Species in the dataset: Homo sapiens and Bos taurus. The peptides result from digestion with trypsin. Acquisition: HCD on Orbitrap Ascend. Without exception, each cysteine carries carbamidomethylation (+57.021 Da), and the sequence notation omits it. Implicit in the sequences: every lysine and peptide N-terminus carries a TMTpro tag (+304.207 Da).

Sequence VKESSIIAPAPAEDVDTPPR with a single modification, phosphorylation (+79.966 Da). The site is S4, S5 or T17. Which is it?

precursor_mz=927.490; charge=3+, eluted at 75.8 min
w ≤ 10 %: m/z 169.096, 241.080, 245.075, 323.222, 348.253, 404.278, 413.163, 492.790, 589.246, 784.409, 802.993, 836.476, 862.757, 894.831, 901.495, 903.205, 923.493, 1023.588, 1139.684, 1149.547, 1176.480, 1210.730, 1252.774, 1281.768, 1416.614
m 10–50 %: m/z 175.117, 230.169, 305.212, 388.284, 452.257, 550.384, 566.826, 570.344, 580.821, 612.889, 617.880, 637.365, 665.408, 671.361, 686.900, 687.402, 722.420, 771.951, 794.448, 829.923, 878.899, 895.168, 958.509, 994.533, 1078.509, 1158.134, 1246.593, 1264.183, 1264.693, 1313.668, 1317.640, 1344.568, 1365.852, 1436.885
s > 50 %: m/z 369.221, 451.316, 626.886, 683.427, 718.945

Modification at T17 explains b(6)^2+ at 626.886, b(7)^2+ at 683.427 and b(8)^2+ at 718.945; modification at S5 does not. There is a fit between b(6)^2+ at 626.886, b(7)^2+ at 683.427 and b(8)^2+ at 718.945 and T17, and none between b(6)^2+ at 626.886, b(7)^2+ at 683.427 and b(8)^2+ at 718.945 and S4. The peptide is VKESSIIAPAPAEDVDT[Phospho]PPR, with the modification on T17.

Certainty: 0.99
What each peak is: y(1) +R at 175.12 | y(3) +PP at 369.22 | y(10) at 1176.48 | y(12) +PA at 1344.57 | b(1) +V at 404.28 | b(5) at 1139.68 | b(5)^2+ at 570.34 | b(6) +I at 1252.77 | b(6)^2+ at 626.89 | b(7) +I at 1365.85 | b(7)^2+ at 683.43 | b(8) +A at 1436.89 | b(8)^2+ at 718.95 | b(10)^2+ +PA at 802.99 | y(4)-H3PO4 at 452.26 | y(10)-H3PO4 at 1078.51 | y(11)-H3PO4 at 1149.55 | y(12)-H3PO4 at 1246.59 | y(13)-H3PO4 at 1317.64 | b(6)-H2O^2+ at 617.88 | parent-H3PO4^3+ at 894.83 | internal AP at 169.10 | internal ED at 245.08 | internal PAED at 413.16 | cleaved tag at 305.21